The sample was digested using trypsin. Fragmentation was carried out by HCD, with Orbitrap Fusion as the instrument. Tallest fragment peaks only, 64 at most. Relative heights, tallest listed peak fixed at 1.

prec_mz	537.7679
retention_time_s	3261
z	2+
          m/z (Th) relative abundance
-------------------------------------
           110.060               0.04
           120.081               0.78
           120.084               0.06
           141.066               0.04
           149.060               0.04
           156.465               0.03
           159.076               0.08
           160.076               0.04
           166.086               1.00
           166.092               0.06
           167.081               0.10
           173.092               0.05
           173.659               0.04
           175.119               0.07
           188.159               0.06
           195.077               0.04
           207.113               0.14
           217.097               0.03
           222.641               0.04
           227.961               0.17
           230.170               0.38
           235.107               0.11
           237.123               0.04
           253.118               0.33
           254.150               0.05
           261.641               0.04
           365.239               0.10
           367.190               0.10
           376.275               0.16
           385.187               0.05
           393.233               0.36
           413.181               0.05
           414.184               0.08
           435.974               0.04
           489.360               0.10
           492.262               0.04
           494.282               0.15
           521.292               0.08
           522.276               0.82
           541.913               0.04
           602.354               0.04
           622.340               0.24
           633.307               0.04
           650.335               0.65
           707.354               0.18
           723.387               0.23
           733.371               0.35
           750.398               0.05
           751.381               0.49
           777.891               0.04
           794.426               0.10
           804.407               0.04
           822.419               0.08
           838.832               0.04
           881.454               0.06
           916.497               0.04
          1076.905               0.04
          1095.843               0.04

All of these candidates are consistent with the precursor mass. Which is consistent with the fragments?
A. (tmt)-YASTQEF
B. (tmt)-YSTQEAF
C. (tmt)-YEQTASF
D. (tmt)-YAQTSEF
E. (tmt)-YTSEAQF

Candidate C, (tmt)-YEQTASF.

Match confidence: 99%
Assignments:
- imm F, 120.081
- internal AS-H2O, 141.066
- internal AS, 159.076
- y1, 166.086
- internal TA, 173.092
- cleaved tag, 230.170
- y2-H2O, 235.107
- y2, 253.118
- a1, 365.239
- b1, 393.233
- a2, 494.282
- b2, 522.276
- a3, 622.340
- b3-NH3, 633.307
- b3, 650.335
- a4, 723.387
- b4-H2O, 733.371
- b4, 751.381
- a5, 794.426
- b5-H2O, 804.407
- b5, 822.419